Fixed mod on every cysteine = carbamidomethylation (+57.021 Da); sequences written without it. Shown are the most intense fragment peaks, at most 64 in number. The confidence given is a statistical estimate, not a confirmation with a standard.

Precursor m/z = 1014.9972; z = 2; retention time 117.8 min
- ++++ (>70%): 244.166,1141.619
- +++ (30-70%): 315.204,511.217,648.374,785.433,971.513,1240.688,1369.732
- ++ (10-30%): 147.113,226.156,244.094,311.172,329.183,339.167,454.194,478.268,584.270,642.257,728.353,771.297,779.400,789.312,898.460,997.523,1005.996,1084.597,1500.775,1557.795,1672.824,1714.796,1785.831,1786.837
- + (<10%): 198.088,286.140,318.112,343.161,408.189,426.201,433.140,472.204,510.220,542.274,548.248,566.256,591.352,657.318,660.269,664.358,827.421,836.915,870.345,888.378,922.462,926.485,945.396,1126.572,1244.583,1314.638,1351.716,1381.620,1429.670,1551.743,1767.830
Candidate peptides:
1) EGGLDGMEVGIWHGLYAPK - firm
Mods: none
Calculated mass: 2027.9775 Da
Error: +1.2 ppm
Matched intensity: 79%
Bonds covered: 16 of 18
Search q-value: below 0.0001
Precursor neutral mass: 2027.980 Da
Order not fixed by the main ion series: E1-G3
Annotated peaks:
mz,ion
147.11,y1
226.16,y2-18
244.09,b3
244.17,y2
286.14,internal GLD
315.20,y3
318.11,internal GME
339.17,b4-18
343.16,internal GGLD
433.14,internal DGME
454.19,b5-18
472.20,b5
478.27,y4
511.22,b6-18
591.35,y5
642.26,b7-18
648.37,y6
660.27,b7
771.30,b8-18
779.40,y14^2
785.43,y7
789.31,b8
836.92,y15^2
888.38,b9
945.40,b10
971.51,y8
1006.00,p-18^2
1084.60,y9
1141.62,y10
1240.69,y11
1351.72,y12-18
1369.73,y12
1381.62,b13
1500.78,y13
1551.74,b15
1557.80,y14
1672.82,y15
1714.80,b16
1767.83,b17-18
1785.83,b17
1786.84,b17 iso1

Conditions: Digested with trypsin. The experiment used Q Exactive as its mass spectrometer.